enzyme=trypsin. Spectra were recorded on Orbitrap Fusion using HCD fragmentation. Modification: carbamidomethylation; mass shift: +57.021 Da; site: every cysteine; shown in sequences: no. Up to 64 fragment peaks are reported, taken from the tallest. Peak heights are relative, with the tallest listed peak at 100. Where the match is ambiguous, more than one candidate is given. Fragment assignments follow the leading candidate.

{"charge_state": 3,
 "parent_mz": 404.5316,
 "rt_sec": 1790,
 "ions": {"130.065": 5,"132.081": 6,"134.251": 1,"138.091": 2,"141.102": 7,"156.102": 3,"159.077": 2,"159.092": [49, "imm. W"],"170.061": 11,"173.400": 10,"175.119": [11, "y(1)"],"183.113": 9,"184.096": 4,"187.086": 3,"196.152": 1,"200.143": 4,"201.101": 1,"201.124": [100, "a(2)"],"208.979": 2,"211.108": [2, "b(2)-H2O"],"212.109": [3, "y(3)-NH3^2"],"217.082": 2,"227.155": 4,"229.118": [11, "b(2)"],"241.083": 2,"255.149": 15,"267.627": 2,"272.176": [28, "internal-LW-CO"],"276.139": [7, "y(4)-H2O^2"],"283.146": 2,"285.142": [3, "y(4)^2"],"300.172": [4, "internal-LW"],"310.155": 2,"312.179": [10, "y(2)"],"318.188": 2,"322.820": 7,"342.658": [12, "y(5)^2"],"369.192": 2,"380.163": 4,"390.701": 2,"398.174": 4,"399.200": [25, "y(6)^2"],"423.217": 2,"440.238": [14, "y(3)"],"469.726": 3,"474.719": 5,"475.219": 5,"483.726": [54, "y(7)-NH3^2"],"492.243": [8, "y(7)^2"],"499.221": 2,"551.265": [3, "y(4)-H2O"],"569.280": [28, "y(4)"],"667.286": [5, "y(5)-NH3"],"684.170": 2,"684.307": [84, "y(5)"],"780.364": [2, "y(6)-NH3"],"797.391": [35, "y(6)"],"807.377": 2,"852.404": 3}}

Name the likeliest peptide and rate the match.
DLWLDEQHR
Conf.: firm

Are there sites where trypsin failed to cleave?
None.

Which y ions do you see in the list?
y1, y2, y3, y4, y5, y6 and y7.

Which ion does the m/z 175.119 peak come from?
m/z 175.119, ion y(1), the last residue (R), charge 1+.